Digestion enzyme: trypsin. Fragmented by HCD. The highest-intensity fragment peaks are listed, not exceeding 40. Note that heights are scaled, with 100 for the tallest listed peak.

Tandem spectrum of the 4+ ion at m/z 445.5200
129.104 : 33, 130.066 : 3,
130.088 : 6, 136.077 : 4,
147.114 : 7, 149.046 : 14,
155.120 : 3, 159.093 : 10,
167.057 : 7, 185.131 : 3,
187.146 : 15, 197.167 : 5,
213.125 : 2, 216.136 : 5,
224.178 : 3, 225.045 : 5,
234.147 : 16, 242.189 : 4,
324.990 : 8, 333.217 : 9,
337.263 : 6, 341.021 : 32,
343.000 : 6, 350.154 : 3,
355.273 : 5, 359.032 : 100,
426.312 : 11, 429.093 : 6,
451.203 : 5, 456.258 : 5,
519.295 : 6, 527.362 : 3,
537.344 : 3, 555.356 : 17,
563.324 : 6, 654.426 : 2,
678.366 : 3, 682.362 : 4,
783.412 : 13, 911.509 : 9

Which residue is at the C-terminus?
K (lysine).

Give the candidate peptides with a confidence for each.
KLLAEVTLKTYWVSK, probability 99%

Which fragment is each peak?
mz,ion
129.104,y1-H2O
130.088,y1-NH3
136.077,immonium Y
147.114,y1
159.093,immonium W
216.136,y2-H2O
224.178,b2-H2O
234.147,y2
242.189,b2
333.217,y3
337.263,b3-H2O
355.273,b3
426.312,b4
451.203,TYW internal
456.258,y7^2
519.295,y4
527.362,a5
537.344,b5-H2O
555.356,b5
563.324,y9^2
654.426,b6
682.362,y5
783.412,y6
911.509,y7